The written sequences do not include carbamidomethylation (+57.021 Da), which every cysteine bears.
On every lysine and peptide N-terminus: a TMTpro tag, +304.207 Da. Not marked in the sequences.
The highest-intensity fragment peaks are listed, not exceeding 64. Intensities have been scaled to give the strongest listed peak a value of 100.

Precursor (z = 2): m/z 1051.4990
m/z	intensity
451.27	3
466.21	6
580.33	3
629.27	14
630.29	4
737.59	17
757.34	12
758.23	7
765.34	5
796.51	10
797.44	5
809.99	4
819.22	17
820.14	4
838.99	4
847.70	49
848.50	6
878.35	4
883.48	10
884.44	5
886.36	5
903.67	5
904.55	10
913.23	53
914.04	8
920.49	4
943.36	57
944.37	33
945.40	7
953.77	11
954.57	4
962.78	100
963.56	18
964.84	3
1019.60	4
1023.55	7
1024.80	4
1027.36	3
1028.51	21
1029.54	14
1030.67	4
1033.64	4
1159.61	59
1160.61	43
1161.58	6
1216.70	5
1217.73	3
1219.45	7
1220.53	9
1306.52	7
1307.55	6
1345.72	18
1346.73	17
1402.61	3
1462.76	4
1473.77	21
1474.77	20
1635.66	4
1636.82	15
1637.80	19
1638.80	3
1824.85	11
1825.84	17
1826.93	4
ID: YTNLSYIGEGAYGMVC
Posterior probability: 99%
Modifications: only the fixed ones
Formula: C87[13C]7H141N19[15N]2O29S2
Precursor error: +0.6 ppm
Explained intensity: 51%
Bond coverage: 8 of 15
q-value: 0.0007
From protein: Mitogen-activated protein kinase 1 (MAPK1, P28482)
Fragment assignments: 466.21 y4 | 629.27 y5 +Y | 757.34 y7 +GA | 886.36 y8 +E | 943.36 y9 +G | 1219.45 y11 +YI | 1306.52 y12 +S | 796.51 b4 | 883.48 b5 +S | 1159.61 b7 +YI | 1216.70 b8 +G | 1345.72 b9 +E | 1473.77 b11 +GA | 1636.82 b12 +Y | 1824.85 b14 +GM | 1028.51 b6-H2O | 630.29 y5 isotope | 758.23 y7 isotope | 797.44 b4 isotope | 884.44 b5 isotope | 944.37 y9 isotope | 1160.61 b7 isotope | 1217.73 b8 isotope | 1307.55 y12 isotope | 1346.73 b9 isotope | 1474.77 b11 isotope | 1637.80 b12 isotope

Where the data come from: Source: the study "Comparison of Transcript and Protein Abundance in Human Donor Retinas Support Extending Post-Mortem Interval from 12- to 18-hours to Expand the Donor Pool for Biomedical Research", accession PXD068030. The biological material was derived from Homo sapiens. Conditions of this sample: material: retina (macular punch inferior to fovea); mixed in multiplex: post-mortem interval 12 h and 18 h, 7 donors; fraction: high pH fraction 26% acetonitrile. The peptides result from digestion with trypsin. Instrument and fragmentation method: Orbitrap Eclipse, CID. Expect fragment mass errors of up to 0.5 m/z.